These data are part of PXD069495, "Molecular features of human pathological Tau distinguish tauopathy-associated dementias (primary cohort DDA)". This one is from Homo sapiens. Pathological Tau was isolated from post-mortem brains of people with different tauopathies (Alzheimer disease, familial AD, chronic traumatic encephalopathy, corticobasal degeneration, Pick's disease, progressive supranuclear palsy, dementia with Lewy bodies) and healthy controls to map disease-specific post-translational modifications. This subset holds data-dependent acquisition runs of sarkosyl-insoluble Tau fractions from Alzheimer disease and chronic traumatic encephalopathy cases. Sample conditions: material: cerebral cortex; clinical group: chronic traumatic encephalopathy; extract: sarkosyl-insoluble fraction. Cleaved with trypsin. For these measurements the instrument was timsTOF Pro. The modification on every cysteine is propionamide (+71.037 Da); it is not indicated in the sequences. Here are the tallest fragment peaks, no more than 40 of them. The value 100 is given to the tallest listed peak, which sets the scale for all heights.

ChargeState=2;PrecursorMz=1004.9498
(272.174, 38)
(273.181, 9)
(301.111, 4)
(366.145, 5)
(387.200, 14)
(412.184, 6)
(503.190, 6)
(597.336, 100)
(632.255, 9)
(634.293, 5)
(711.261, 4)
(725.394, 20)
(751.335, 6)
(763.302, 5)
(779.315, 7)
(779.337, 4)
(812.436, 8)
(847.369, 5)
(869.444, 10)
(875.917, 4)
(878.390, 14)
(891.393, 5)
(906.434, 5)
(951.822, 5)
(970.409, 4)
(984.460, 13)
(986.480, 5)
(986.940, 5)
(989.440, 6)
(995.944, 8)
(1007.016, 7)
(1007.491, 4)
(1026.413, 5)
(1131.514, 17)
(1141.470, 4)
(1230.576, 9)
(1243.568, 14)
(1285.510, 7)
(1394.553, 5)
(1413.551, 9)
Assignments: 272.174 y2 +PR, 387.200 y3 +D, 597.336 y5 +PL, 725.394 y6 +Q, 812.436 y7 +S, 869.444 y8 +G, 984.460 y9 +D, 1131.514 y10 +M[Oxidation], 1230.576 y11 +V, 891.393 y16++, 632.255 b6, 779.315 b7 +F, 878.390 b8 +V, 412.184 b4-H2O, 1394.553 b13-H2O, 995.944 precursor-H2O++
Peptide matches: {"NLSDSDFVM[Oxidation]DGSQPLDPR": 0.99}
Mods: oxidation on M9
Elemental formula: C83H129N23O33S
Calculated mass: 2007.8844 Da
Mass error: +0.3 ppm
Residues whose order the peaks leave open: N1-L2, S3-D6, P14-L15, P17-R18